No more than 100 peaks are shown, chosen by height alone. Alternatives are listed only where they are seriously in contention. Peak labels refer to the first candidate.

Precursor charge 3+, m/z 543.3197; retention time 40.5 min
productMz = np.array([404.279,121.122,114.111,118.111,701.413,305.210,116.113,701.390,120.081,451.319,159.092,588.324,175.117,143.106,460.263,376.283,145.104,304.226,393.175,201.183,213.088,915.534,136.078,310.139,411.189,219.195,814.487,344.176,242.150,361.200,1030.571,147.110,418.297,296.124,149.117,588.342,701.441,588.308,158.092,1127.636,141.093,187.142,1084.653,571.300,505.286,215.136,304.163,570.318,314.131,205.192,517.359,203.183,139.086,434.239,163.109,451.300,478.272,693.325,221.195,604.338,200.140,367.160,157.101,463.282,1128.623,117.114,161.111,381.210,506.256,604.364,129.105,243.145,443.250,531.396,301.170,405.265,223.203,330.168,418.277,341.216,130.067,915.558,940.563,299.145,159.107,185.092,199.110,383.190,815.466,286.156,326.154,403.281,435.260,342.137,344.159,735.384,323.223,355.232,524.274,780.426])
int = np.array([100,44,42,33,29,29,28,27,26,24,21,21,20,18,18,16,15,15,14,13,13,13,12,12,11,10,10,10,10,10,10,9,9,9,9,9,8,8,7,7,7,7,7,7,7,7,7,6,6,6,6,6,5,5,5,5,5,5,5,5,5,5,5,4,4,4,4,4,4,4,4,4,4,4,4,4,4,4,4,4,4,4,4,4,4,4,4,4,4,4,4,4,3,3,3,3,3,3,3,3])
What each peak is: 175.117 (y1 +R); 361.200 (y2 +W); 460.263 (y3 +V); 588.324 (y4 +Q); 701.413 (y5 +I); 814.487 (y6 +I); 915.534 (y7 +T); 1030.571 (y8 +D); 1127.636 (y9 +P); 404.279 (b1 +[iTRAQ8plex]-V); 158.092 (y1-NH3); 344.176 (y2-NH3); 571.300 (y4-NH3); 286.156 (y4-NH3²⁺); 604.338 (y10-NH3²⁺); 376.283 (a1); 296.124 (int. PDT-H2O); 310.139 (int. PPD); 314.131 (int. PDT); 341.216 (int. IQV); 355.232 (int. IIQ); 411.189 (int. PPDT); 443.250 (int. DTII); 159.092 (imm(W)); 305.210 (tag ion); 114.111 (tag reporter); 116.113 (tag reporter); 117.114 (tag reporter); 118.111 (tag reporter); 121.122 (tag reporter)
Best candidate: [iTRAQ8plex]-VPPDTIIQVWR
Certainty: high, 99%
PTMs: an iTRAQ 8-plex tag on the N-terminus
Elemental formula: C69[13C]7H122N19[15N]O19
Mass error: -1.7 ppm
Matched intensity: 53%
Bonds covered: 10 of 10
Source protein: Beta-hexosaminidase (HEXA, G4XSV9)
Residues the ladder does not order: none

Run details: Organism(s): Felis catus. Experimental condition: time: 7 days post-infection. Proteolytic enzyme: trypsin. Mass spectrometer: TripleTOF 5600.